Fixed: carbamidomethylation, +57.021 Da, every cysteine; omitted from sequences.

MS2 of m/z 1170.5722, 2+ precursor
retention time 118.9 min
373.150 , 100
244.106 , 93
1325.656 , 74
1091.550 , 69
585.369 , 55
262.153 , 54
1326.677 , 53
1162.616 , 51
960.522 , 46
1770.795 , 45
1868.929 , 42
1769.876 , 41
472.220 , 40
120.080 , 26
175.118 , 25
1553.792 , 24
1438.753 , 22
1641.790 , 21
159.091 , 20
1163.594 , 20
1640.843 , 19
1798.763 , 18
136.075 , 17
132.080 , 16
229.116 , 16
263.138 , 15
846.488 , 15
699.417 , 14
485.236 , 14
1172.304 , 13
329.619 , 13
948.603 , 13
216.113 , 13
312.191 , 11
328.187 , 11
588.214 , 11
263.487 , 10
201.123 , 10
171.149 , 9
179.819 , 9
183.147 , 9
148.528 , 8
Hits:
1) GWEVVESDLYAMNFNPLISR, 99%
PTMs: none; Molecular formula: C106H158N26O32S; Share of listed intensity explained: 73%; Cleavages seen: 15 of 19; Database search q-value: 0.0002; Protein match: NAD(P)H dehydrogenase [quinone] 1 (Nqo1, P05982); Protein positions: 34-53; Measured neutral mass: 2339.130 Da; Residues the ladder does not order: G1-W2, E6-S7, P16-I18
Peak assignments: y1 (175.12), y2 (262.15), y5 (585.37), y6 (699.42), y7 (846.49), y8 (960.52), y9 (1091.55), y10 (1162.62), y11 (1325.66), y12 (1438.75), y13 (1553.79), y15 (1769.88), y16 (1868.93), b2 (244.11), b3 (373.15), b4 (472.22), a2 (216.11), IS internal (201.12), EV internal (229.12), EVV internal (328.19), F immonium (120.08), Y immonium (136.08), W immonium (159.09)

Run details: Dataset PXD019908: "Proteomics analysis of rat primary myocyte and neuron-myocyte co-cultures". This sample is of Rattus norvegicus origin. Proteolytic enzyme: trypsin. Measurements were performed with Q Exactive as the instrument.